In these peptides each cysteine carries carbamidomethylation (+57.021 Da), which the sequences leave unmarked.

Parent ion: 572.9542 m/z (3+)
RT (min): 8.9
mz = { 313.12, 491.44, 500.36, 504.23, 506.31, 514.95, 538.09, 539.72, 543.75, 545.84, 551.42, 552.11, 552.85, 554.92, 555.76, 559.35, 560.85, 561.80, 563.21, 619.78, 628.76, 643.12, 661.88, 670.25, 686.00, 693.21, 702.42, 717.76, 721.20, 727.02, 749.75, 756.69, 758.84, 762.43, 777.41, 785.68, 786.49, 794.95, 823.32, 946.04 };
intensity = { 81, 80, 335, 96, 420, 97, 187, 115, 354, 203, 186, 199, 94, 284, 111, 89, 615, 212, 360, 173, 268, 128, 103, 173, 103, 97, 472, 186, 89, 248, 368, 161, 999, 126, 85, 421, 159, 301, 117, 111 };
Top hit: AEIM[Oxidation]VEKEETHKEK
Est. probability: 99%
Alternatives: n/a
Mods: oxidation on M4
Chemical formula: C72H121N19O27S
Theoretical neutral mass: 1715.8400 Da
Precursor mass error: +0.4 ppm
Matched intensity: 26%
Bonds covered: 6 of 13
Protein: DNA-directed RNA polymerase subunit alpha (rpoA, A0A2T5IP77)
Position in protein: 234-247
Taxon: Trichococcus patagoniensis
Stretches of unproven order: V5-E6, K7-E13
Interpreted peaks:
mz,ion
514.95,y8++
628.76,y10++ +VE
702.42,y11++ +M[Oxidation]
758.84,y12++ +I
823.32,y13++ +E
785.68,b13++

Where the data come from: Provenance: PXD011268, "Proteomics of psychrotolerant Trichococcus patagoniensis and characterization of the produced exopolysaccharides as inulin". Organism(s): Trichococcus patagoniensis. Recorded for this sample: strain: DSM 18806T; material: cells; treatment: growth at 0 °C; extract: French press lysate, in-gel tryptic digest; fraction: gel slice c. For digestion, trypsin was used. Fragment spectra were generated by CID and measured on LTQ Orbitrap. Fragment tolerance: 0.5 m/z.